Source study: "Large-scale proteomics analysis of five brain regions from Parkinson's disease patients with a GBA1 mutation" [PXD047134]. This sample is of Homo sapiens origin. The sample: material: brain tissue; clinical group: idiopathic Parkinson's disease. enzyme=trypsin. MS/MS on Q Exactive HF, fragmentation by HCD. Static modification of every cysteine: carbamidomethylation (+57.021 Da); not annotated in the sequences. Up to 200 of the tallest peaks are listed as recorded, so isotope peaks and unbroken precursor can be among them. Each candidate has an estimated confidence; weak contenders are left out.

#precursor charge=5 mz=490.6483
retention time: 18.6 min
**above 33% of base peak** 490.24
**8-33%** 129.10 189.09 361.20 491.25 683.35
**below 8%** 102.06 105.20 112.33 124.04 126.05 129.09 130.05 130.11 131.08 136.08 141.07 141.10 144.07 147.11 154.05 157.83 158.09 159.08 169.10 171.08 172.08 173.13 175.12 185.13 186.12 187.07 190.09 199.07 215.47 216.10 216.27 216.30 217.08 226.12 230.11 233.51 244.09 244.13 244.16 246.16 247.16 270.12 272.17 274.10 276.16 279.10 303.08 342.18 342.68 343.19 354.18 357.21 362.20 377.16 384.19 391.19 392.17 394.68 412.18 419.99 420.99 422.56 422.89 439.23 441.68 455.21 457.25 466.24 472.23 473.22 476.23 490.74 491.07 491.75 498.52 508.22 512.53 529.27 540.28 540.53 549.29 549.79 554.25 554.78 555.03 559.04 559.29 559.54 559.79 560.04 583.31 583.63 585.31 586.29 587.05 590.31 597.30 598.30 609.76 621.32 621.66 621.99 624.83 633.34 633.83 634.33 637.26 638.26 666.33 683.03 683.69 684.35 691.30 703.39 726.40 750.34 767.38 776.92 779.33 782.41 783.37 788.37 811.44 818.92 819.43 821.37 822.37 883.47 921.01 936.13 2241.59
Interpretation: SEGEGKPQGEGKPASQAKPEGQPR
Probability: 0.99
Alternatives: n/a
Mods: none
Theoretical neutral mass: 2448.1993 Da
Error: +2.4 ppm
Share of listed intensity explained: 22%
Bond coverage: 13 of 23
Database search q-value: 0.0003
Protein match: Transcription elongation factor A protein-like 6 (TCEAL6, Q6IPX3)
Species: Homo sapiens
Measured neutral mass: 2448.205 Da
Order not fixed by the main ion series: S1-E2, G5-K6, P7-Q8, G9-K12, P13-A14, S15-A17, G21-Q22
Fragment matches: Imm-E (102.06), y1-NH3 (158.09), y1 (175.12), a2 (189.09), a2 isotope (190.09), b2-H2O (199.07), b2 (217.08), internal GEG (244.09), y2 (272.17), b3 (274.10), y6 2+ (342.18), internal PASQ (384.19), internal PQGE (412.18), y12 3+ (422.56), y12 3+ isotope (422.89), y4 (457.25), y10-H2O 2+ (540.28), y10 2+ (549.29), y10 2+ isotope (549.79), y5 (586.29), y18 3+ (621.32), y18 3+ isotope (621.66), y18 3+ 2nd isotope (621.99), y12-NH3 2+ (624.83), y12 2+ (633.34), y12 2+ isotope (633.83), y12 2+ 2nd isotope (634.33), y6-NH3 (666.33), y20 3+ (683.03), y6 (683.35), y7 (811.44), y16 2+ (818.92), y16 2+ isotope (819.43)